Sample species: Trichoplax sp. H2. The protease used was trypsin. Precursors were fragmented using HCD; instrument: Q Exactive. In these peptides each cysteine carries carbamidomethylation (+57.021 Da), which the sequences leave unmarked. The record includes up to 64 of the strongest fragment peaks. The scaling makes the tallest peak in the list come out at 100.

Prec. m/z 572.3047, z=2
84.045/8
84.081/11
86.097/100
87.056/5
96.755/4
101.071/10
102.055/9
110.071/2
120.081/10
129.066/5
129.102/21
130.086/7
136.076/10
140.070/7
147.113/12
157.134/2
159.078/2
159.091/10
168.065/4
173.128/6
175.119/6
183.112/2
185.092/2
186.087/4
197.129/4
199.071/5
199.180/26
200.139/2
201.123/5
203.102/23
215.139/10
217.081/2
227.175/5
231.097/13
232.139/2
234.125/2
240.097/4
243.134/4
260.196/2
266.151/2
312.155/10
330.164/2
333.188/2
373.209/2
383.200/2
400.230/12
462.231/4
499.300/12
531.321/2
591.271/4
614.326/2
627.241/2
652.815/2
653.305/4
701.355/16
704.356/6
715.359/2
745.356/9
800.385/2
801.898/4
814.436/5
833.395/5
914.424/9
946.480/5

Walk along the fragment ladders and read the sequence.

Neutral precursor mass: 1142.595 Da, from m/z 572.3047 at charge 2+.

Here is the y series, read from the C-terminus and starting from water plus a proton (19.018):
y1 175.119: +156.101 = R
y2 232.139: +57.020 = G
y4 400.230: +168.091 = maybe A + P; order not shown
y5 499.300: +99.070 = V
y6 614.326: +115.026 = D
y7 701.355: +87.029 = S
y8 814.436: +113.081 = L/I
Difference between MH+ and the last y ion: 329.17 = an open gap

b ions: N-terminus first, starting mass one proton (1.007):
b2 217.081: +216.074 = maybe D + T, or E + S; order not shown
b3 330.164: +113.083 = L/I

Combined: [216.074 Da]LLSDV[168.091 Da]GR. These steps give only the mass of each gap. Read L as L or I.

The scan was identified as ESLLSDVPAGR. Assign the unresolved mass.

216.074: ES, 216.075 by calculation
168.091: PA, 168.090 by calculation
Its calculated mass is 1142.593 Da, and the precursor gives 1142.595.

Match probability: 0.99
Identified fragments:
mz,ion
84.045,imm E-H2O
86.097,imm L/I
102.055,a1
175.119,y1
199.071,b2-H2O
217.081,b2
232.139,y2
312.155,b3-H2O
330.164,b3
383.200,y4-NH3
400.230,y4
499.300,y5
614.326,y6
701.355,y7
814.436,y8
Another precursor seems to contribute: ILGQDDKIELEETGR (3+), giving b2 227.175, y3 333.188, y4 462.231, y5 591.271, y6 704.356, y7 833.395, y8 946.480